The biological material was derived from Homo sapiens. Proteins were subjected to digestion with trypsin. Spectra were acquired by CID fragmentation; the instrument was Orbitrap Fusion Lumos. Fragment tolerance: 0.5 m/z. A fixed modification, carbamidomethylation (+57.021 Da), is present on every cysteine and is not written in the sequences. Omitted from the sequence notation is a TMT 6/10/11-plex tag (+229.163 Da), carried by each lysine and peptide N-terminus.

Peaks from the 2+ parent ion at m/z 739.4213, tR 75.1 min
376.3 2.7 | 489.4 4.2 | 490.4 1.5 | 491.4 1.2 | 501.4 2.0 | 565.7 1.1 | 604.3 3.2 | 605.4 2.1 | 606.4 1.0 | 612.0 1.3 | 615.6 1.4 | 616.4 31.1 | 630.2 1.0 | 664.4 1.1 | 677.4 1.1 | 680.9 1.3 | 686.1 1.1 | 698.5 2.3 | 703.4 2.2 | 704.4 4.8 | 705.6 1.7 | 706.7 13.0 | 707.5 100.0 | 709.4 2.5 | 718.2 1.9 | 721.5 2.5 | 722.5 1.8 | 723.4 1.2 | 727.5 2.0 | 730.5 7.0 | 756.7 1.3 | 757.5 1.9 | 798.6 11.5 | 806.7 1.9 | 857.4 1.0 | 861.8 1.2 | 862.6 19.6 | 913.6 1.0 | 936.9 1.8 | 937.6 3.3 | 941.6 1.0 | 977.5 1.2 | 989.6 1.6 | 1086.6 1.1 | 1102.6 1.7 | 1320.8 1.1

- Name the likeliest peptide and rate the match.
  SALDPM(+15.99)ELK (near certain)

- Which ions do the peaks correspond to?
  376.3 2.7 [y1+] | 489.4 4.2 [y2+] | 490.4 1.5 [y2+ 13C] | 491.4 1.2 [n/a] | 501.4 2.0 [b3+] | 565.7 1.1 [n/a] | 604.3 3.2 [n/a] | 605.4 2.1 [n/a] | 606.4 1.0 [n/a] | 612.0 1.3 [n/a] | 615.6 1.4 [n/a] | 616.4 31.1 [b4+] | 630.2 1.0 [n/a] | 664.4 1.1 [n/a] | 677.4 1.1 [n/a] | 680.9 1.3 [n/a] | 686.1 1.1 [n/a] | 698.5 2.3 [n/a] | 703.4 2.2 [n/a] | 704.4 4.8 [n/a] | 705.6 1.7 [n/a] | 706.7 13.0 [n/a] | 707.5 100.0 [n/a] | 709.4 2.5 [n/a] | 718.2 1.9 [n/a] | 721.5 2.5 [n/a] | 722.5 1.8 [n/a] | 723.4 1.2 [n/a] | 727.5 2.0 [n/a] | 730.5 7.0 [precursor-H2O++] | 756.7 1.3 [n/a] | 757.5 1.9 [n/a] | 798.6 11.5 [n/a] | 806.7 1.9 [n/a] | 857.4 1.0 [n/a] | 861.8 1.2 [n/a] | 862.6 19.6 [y5+] | 913.6 1.0 [n/a] | 936.9 1.8 [n/a] | 937.6 3.3 [n/a] | 941.6 1.0 [n/a] | 977.5 1.2 [n/a] | 989.6 1.6 [b7+] | 1086.6 1.1 [n/a] | 1102.6 1.7 [b8+] | 1320.8 1.1 [n/a]